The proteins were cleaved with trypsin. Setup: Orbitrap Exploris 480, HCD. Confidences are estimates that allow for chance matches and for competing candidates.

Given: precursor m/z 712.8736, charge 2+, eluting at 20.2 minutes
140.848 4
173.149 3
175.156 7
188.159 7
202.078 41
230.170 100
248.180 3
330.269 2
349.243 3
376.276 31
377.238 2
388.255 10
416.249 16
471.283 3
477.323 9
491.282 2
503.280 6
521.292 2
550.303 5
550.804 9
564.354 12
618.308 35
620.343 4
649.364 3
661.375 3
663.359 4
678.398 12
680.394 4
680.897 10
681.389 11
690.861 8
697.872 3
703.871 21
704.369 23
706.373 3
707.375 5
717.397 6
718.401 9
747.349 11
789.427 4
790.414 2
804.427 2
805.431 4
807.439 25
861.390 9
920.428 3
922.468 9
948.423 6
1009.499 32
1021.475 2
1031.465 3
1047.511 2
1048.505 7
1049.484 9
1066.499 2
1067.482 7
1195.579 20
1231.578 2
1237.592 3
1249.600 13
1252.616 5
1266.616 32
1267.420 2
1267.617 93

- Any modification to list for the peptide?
  Yes, it carries a TMT 6/10/11-plex tag on the N-terminus and a TMT 6/10/11-plex tag on K8.

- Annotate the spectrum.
  376.276 is y1; 477.323 is y2; 564.354 is y3; 678.398 is y4; 807.439 is y5; 922.468 is y6; 1009.499 is y7; 416.249 is b1; 503.280 is b2; 618.308 is b3; 747.349 is b4; 861.390 is b5; 948.423 is b6; 661.375 is y4-NH3; 789.427 is y5-H2O; 790.414 is y5-NH3; 1031.465 is b7-H2O; 388.255 is a1; 920.428 is a6; 703.871 is precursor-H2O++; 230.170 is intact tag; 704.369 is precursor-H2O++ isotope

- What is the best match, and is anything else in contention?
  1) [TMT6plex]-WSDENSTK[TMT6plex] (prob. 99%)

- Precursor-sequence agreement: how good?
  The theoretical m/z is 712.8747, which gives an error of -1.6 ppm.

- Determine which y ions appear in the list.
  y1, y2, y3, y4, y5, y6 and y7.